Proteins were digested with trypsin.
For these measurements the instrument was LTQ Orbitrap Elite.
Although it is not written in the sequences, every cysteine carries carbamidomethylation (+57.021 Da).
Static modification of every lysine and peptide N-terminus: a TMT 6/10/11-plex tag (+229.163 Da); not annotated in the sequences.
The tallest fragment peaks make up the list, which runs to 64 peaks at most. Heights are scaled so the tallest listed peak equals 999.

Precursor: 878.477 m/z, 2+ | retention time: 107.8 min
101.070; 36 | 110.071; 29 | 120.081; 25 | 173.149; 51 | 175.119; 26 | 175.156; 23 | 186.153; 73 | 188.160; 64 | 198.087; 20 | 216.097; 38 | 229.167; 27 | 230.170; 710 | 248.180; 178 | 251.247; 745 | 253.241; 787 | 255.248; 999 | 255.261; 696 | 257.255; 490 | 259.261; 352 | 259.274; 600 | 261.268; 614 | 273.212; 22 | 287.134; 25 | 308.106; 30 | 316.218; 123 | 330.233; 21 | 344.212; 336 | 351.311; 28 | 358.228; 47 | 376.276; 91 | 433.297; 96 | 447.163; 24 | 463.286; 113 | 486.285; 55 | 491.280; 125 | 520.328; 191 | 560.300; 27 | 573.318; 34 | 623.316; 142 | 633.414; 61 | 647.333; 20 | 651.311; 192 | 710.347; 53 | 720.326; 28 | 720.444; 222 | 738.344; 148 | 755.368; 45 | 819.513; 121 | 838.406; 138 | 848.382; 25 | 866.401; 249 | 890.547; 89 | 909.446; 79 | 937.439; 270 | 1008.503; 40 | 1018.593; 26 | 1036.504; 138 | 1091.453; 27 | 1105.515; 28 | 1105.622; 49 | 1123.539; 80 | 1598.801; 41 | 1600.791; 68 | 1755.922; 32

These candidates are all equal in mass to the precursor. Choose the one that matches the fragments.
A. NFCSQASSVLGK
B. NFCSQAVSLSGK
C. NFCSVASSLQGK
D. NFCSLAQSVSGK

Chosen: B (NFCSQAVSLSGK).

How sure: near certain
Labelled peaks: 230.170 intact tag, 344.212 b1, 937.439 b6, 866.401 b5, 720.444 y5, 651.311 b3, 520.328 y3, 738.344 b4, 623.316 a3, 838.406 a5, 1036.504 b7, 491.280 b2, 316.218 a1, 819.513 y6, 463.286 a2, 433.297 y2, 376.276 y1, 890.547 y7, 1123.539 b8, 909.446 a6, 633.414 y4, 710.347 a4, 101.070 Q immonium, 720.326 b4-H2O, 120.081 F immonium, 287.134 int. SQA, 447.163 int. CSQA